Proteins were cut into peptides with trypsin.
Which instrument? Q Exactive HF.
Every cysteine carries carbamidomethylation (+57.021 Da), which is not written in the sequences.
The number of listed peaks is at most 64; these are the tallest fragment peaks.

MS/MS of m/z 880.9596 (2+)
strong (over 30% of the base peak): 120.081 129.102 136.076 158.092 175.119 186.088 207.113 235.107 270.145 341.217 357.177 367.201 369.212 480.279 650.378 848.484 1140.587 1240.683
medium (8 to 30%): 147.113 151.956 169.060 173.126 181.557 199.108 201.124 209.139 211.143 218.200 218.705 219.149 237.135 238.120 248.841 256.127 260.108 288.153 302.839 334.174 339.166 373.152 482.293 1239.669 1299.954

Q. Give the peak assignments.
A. 120.081 (imm F); 129.102 (y1-H2O+); 136.076 (imm Y); 147.113 (y1+); 256.127 (int PTG); 270.145 (b3-H2O+); 288.153 (b3+); 334.174 (int SFV); 341.217 (int GILG); 357.177 (b4-H2O+); 367.201 (y3+); 369.212 (int PTGI); 480.279 (y4+); 482.293 (int PTGIL); 650.378 (y6+); 848.484 (y8+); 1140.587 (y10+); 1239.669 (y11+)

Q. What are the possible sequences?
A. {"SSISFVYEPTGILGYK": 0.99}

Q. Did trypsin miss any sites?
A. Count: 0.